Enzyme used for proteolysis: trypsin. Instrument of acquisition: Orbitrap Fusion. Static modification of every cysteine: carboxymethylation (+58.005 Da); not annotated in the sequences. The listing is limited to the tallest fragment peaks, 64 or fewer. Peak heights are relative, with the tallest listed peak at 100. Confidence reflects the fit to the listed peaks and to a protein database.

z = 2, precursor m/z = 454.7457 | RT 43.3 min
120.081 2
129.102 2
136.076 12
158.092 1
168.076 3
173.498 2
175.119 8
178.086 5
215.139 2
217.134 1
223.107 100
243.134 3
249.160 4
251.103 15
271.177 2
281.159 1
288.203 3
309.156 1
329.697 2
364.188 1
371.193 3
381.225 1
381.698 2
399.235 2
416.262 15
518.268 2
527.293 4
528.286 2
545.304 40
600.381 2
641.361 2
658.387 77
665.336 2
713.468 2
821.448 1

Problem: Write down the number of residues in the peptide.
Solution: 7 residues in total.

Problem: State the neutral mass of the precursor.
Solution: By the relation M = (m/z − 1.00728) × 2, M is 907.477 Da.

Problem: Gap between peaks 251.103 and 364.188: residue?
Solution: Gap 113.085: leucine or isoleucine (L/I), residue mass 113.084.

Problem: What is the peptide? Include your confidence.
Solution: SYLEQLR [firm]

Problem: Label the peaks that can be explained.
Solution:
ion	m/z
immonium Y	136.076
y1-17	158.092
y1	175.119
LE-28 internal	215.139
a2	223.107
LE internal	243.134
b2	251.103
y2-17	271.177
y2	288.203
y5^2+	329.697
b3	364.188
LEQ internal	371.193
y3-17	399.235
y3	416.262
y4-18	527.293
y4	545.304
y5-17	641.361
y5	658.387
y6	821.448

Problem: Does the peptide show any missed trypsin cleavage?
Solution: No missed sites.